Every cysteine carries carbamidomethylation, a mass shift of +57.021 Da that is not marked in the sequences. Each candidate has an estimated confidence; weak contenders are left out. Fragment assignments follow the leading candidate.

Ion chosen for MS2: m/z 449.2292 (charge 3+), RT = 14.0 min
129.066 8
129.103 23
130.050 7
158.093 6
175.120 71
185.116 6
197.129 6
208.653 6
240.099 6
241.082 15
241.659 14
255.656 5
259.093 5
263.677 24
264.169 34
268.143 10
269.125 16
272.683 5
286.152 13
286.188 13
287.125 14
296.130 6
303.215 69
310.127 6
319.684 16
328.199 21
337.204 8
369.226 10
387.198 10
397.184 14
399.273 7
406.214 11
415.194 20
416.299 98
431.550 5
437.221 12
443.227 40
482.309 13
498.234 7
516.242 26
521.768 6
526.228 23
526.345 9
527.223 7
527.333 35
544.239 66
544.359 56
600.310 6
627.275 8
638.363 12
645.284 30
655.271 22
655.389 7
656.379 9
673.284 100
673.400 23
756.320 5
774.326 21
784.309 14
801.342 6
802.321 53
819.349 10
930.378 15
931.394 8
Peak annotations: y1+ +R (175.12), y2+ +K (303.22), y3+ +L (416.30), y3++ (208.65), y4+ +Q (544.36), y4++ (272.68), y5+ +E (673.40), y5++ (337.20), y9+++ (406.21), b2+ +ER (286.15), b3+ +E (415.19), b4+ +E (544.24), b5+ +E (673.28), b6+ +E (802.32), b7+ +Q (930.38), y1-NH3+ (158.09), y2-NH3+ (286.19), y3-NH3+ (399.27), y4-H2O+ (526.35), y4-NH3+ (527.33), y4-NH3++ (264.17), y5-H2O+ (655.39), y5-NH3+ (656.38), y5-H2O++ (328.20), y8-H2O++ (521.77), y9-NH3++ (600.31), b2-H2O+ (268.14), b2-NH3+ (269.13), b3-H2O+ (397.18), b4-H2O+ (526.23), b5-H2O+ (655.27), b6-H2O+ (784.31), a3+ (387.20), a4+ (516.24), a5+ (645.28), a6+ (774.33), prec-H2O+++ (443.23), int. EE-H2O (241.08), int. EE (259.09)
Candidate: EREEEEQLKR, probability 99%
Modifications: none | Theoretical neutral mass: 1344.6634 Da | Matched intensity: 80% | Bond coverage: 9 of 9 | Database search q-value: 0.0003 | Neutral mass: 1344.666 Da

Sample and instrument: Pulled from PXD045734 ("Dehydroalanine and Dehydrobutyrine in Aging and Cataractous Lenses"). The analysed material came from Homo sapiens. The study quantifies dehydroalanine and dehydrobutyrine modifications on human lens proteins as a function of donor age and age-related nuclear cataract. Lenses from donors of different age groups, with or without cataract, were dissected into regions and fractionated by solubility before label-free proteomics. The sample: material: lens fiber cells; extract: urea-insoluble fraction. Enzymatic digestion was performed using trypsin. Instrument used: Q Exactive. Fragmentation used: HCD.